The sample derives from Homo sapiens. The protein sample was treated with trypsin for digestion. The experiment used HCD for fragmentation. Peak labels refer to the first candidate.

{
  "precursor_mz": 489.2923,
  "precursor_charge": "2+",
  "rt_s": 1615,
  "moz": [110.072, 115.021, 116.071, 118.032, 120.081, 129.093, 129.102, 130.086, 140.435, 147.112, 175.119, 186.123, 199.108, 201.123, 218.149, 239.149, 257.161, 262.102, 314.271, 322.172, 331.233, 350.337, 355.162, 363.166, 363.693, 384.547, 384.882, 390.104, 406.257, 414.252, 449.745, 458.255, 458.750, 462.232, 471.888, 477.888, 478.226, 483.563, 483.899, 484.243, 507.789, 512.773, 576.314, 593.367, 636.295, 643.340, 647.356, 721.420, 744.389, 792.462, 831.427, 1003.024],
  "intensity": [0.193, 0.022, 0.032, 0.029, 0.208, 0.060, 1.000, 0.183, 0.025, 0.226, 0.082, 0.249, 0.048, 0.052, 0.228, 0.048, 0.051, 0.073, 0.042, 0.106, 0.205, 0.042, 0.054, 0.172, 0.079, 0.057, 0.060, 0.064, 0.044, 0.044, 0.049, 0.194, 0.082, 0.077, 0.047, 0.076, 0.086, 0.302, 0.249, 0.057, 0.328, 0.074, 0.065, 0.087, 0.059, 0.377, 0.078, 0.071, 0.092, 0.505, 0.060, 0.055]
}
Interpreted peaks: 147.112: y1 +K, 218.149: y2 +A, 331.233: y3 +L, 593.367: y5 +YV, 721.420: y6 +Q, 792.462: y7 +A, 186.123: b2 +GK, 257.161: b3 +A, 647.356: b6 +QYV, 129.102: y1-H2O, 130.086: y1-NH3, 201.123: y2-NH3, 239.149: b3-H2O, 363.166: int(AQY), 462.232: int(AQYV)
Proposed sequence: GKAQYVLAK
Confidence in the match: 0.99
Not ruled out: none in contention
Mods: none | Theoretical neutral mass: 976.5706 Da | Precursor mass error: -0.5 ppm | Bonds covered: 6 of 8 | Protein match: THUMP domain-containing protein 1 (THUMPD1, Q9NXG2) | Residues: 18-26